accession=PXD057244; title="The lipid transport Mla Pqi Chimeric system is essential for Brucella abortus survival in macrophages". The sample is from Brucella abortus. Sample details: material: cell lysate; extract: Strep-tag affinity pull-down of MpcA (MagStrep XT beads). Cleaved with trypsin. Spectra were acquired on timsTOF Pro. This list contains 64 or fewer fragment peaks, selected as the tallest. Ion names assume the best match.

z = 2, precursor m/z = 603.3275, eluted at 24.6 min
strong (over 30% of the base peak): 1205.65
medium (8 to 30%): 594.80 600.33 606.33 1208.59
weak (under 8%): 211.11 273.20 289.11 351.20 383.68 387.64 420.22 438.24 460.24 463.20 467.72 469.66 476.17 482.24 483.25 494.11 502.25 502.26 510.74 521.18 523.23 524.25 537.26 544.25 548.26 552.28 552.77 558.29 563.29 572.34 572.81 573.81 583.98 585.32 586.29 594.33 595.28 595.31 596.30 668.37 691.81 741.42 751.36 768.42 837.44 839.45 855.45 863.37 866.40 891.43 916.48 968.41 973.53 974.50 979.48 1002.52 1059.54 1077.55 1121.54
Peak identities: 351.20 is y(3)+ | 420.22 is y(4)-H2O+ | 438.24 is y(4)+ | 483.25 is b(4)-H2O+ | 572.34 is a(5)+ | 594.33 is precursor-H2O++ | 600.33 is b(5)+ | 606.33 is y(6)+ | 768.42 is b(7)+ | 837.44 is b(8)-H2O+ | 855.45 is b(8)+ | 1002.52 is b(9)+ | 1059.54 is b(10)+ | 1205.65 is precursor+
Match: RVNMVPASFGK
Probability correct: 99%
PTMs: none
Monoisotopic mass: 1204.6387 Da
Error: +1.5 ppm
Backbone bonds with an ion: 5 of 10
Protein's organism: Brucella abortus
Observed mass: 1204.640 Da